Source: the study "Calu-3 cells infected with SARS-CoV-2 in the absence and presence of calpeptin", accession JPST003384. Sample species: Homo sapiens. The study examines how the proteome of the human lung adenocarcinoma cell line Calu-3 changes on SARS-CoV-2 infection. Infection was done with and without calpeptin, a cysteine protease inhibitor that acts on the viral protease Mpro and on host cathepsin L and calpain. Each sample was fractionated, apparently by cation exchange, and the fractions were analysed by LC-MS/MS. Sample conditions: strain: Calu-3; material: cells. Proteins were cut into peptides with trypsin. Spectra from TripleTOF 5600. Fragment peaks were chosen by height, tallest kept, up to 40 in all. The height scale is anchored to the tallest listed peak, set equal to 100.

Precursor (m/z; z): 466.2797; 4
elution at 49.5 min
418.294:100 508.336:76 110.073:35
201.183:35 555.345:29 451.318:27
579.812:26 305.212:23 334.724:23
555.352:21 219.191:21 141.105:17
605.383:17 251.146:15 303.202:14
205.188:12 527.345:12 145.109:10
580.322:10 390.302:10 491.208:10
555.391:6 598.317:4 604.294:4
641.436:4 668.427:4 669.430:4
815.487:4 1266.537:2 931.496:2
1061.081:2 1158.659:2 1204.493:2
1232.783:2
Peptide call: (itraq8)-IHLFDIDVPGK(itraq8)
How sure: 99%
Alternative assignments: none
PTMs: an iTRAQ 8-plex tag on the N-terminus and an iTRAQ 8-plex tag on K11
Molecular formula: C73[13C]14H140N20[15N]2O22
Matched intensity: 62%
Organism: Homo sapiens
Neutral mass: 1861.090 Da
Residues the ladder does not order: F4-D7
Annotated peaks:
mz,ion
110.073,immonium H
303.202,y(3) 2+
305.212,cleaved tag
334.724,b(3) 2+
390.302,a(1)
418.294,b(1)
451.318,y(1)
491.208,internal FDID
508.336,y(2)
555.352,b(2)
605.383,y(3)
668.427,b(3)
1158.659,b(7)